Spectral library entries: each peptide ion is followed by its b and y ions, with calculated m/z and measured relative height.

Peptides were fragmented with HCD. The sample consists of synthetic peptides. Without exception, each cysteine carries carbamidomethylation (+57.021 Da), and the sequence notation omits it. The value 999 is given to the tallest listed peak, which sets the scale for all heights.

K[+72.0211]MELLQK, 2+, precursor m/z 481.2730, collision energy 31
147.113 999 y1
275.171 309 y2
332.164 356 b2
388.255 216 y3
461.206 500 b3
501.340 192 y4
574.291 444 b4
630.382 987 y5
687.375 96 b5
815.433 34 b6

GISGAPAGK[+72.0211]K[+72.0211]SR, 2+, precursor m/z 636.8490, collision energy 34
175.119 204 y1
258.145 81 b3
315.166 880 b4
386.203 121 b5
483.256 107 b6
554.293 43 b7
887.495 999 y7
958.532 689 y8

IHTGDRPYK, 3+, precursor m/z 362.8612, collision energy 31
147.113 245 y1
251.150 458 b2
262.627 38 b5++
282.169 89 y4++
310.176 37 y2
339.682 44 y5++
340.677 105 b6++
352.198 52 b3
368.193 142 y6++
389.204 17 b7++
407.229 106 y3
418.717 999 y7++
470.735 39 b8++
487.246 544 y8++
524.246 67 b5
563.330 45 y4
678.357 65 y5
680.347 10 b6
735.378 260 y6
836.426 138 y7

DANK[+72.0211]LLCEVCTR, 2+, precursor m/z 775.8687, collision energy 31
175.119 673 y1
187.071 233 b2
276.167 177 y2
301.114 274 b3
501.230 999 b4
535.266 26 y4
614.314 239 b5
682.837 54 y10++
718.355 300 y11++
727.398 72 b6
887.429 8 b7
1016.472 4 b8
1115.540 9 b9
1364.666 180 y10
1435.703 37 y11

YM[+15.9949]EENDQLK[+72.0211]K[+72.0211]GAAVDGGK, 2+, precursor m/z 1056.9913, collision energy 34
147.113 290 y1
204.134 181 y2
261.156 689 y3
311.106 309 b2
376.183 868 y4
440.149 299 b3
475.251 353 y5
546.288 496 y6
617.325 295 y7
674.347 999 y8
784.351 230 b12++
874.463 804 y9
1039.404 396 b8
1074.579 689 y10
1187.663 295 y11

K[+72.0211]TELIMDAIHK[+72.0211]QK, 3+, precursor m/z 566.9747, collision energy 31
147.113 596 y1
275.171 194 y2
302.171 593 b2
306.677 265 y4++
363.219 322 y5++
398.737 119 y6++
431.214 539 b3
452.228 111 b7++
475.287 377 y3
521.771 290 y8++
544.289 358 b9++
544.298 358 b4
578.313 360 y9++
612.346 999 y4
634.855 411 y10++
657.382 239 b5
699.376 212 y11++
725.430 151 y5
749.900 283 y12++
788.422 14 b6
796.468 328 y6
911.495 401 y7
974.486 58 b8
1042.535 619 y8
1155.619 382 y9
1268.703 62 y10

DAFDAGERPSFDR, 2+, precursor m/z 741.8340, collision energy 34
175.119 568 y1
187.071 131 b2
290.146 22 y2
334.140 81 b3
389.204 151 y6++
437.214 16 y3
449.167 78 b4
453.725 9 y7++
482.236 48 y8++
517.754 999 y9++
520.204 25 b5
524.246 23 y4
575.268 53 y10++
577.225 17 b6
621.299 338 y5
648.802 43 y11++
684.321 624 y12++
706.268 10 b7
777.400 12 y6
862.369 95 b8
1046.454 8 b10
1193.522 89 b11
1308.549 324 b12

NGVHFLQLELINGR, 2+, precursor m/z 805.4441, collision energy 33
172.072 271 b2
175.119 365 y1
232.140 86 y2
271.140 193 b3
346.183 389 y3
408.199 347 b4
459.267 134 y4
555.267 191 b5
572.352 133 y5
668.352 93 b6
670.378 545 y11++
701.394 207 y6
748.423 67 y13++
796.410 80 b7
814.478 235 y7
942.537 495 y8
1038.537 51 b9
1055.621 999 y9
1202.689 816 y10
1339.748 430 y11

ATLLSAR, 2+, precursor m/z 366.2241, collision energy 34
173.092 81 b2
175.119 999 y1
246.156 28 y2
333.188 235 y3
446.272 878 y4
559.356 315 y5
660.404 84 y6

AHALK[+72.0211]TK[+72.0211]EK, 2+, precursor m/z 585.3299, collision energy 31
147.113 333 y1
209.103 999 b2
276.155 43 y2
280.140 372 b3
389.221 4 y5++
393.224 35 b4
476.271 106 y3
549.811 342 y8++
577.319 152 y4
593.341 61 b5
694.388 170 b6
777.435 131 y5
890.519 233 y6
894.504 25 b7
961.556 719 y7
1023.547 23 b8
1098.615 7 y8

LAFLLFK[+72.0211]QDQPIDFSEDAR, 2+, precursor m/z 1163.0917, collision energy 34
175.119 607 y1
185.128 227 b2
246.156 999 y2
332.197 939 b3
361.183 183 y3
445.281 441 b4
558.365 113 b5
577.258 284 y5
724.326 736 y6
839.353 362 y7
1049.490 951 y9
1177.548 326 y10
1292.575 426 y11
1420.634 286 y12
1620.750 263 y13
1767.818 172 y14
1880.902 181 y15

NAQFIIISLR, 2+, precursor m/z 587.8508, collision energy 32
175.119 824 y1
186.087 267 b2
288.203 147 y2
314.146 506 b3
375.235 335 y3
461.214 62 b4
488.319 230 y4
601.403 205 y5
687.382 34 b6
714.487 317 y6
861.556 999 y7
989.614 156 y8

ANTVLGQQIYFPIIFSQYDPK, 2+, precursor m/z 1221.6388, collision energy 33
147.113 236 y1
186.087 475 b2
244.166 999 y2
287.135 500 b3
386.203 280 b4
499.287 181 b5
650.314 197 y5
684.367 99 b7
737.346 407 y6
884.415 469 y7
997.499 388 y8
1207.636 746 y10
1354.704 258 y11
1517.767 382 y12
1630.852 129 y13